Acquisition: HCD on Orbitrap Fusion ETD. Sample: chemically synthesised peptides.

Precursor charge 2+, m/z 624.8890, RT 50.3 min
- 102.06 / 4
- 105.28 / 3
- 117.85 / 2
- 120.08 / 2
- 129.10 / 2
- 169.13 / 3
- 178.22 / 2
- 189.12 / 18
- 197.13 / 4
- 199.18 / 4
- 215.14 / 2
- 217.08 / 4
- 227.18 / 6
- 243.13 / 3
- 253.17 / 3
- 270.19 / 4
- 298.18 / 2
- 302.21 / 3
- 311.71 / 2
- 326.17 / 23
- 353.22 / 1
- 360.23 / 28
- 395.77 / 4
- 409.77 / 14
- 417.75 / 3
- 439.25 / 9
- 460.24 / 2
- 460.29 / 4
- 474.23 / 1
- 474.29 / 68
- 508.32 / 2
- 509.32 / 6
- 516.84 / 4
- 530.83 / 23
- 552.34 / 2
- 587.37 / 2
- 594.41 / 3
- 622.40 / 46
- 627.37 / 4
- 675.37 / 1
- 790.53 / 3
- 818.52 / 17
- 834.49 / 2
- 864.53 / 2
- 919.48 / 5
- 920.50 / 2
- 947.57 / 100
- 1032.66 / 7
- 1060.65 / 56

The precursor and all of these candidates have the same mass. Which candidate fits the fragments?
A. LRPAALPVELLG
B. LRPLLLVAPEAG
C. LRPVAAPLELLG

Answer: A

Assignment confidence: 0.99
Matched peaks: 102.06 [immonium E], 169.13 [int. PV-CO], 189.12 [y2], 197.13 [int. PV], 199.18 [int. LL-CO], 215.14 [int. EL-CO], 227.18 [int. LL], 243.13 [int. EL], 253.17 [b2-NH3], 270.19 [b2], 302.21 [y3], 311.71 [b6 2+], 326.17 [int. PVE], 353.22 [int. PAAL], 360.23 [b7 2+], 409.77 [b8 2+], 439.25 [int. LPVE], 474.29 [b9 2+], 509.32 [b5], 530.83 [b10 2+], 552.34 [int. PVELL], 587.37 [b11 2+], 594.41 [a6], 622.40 [b6], 627.37 [y6], 790.53 [a8], 818.52 [b8], 947.57 [b9], 1032.66 [a10], 1060.65 [b10]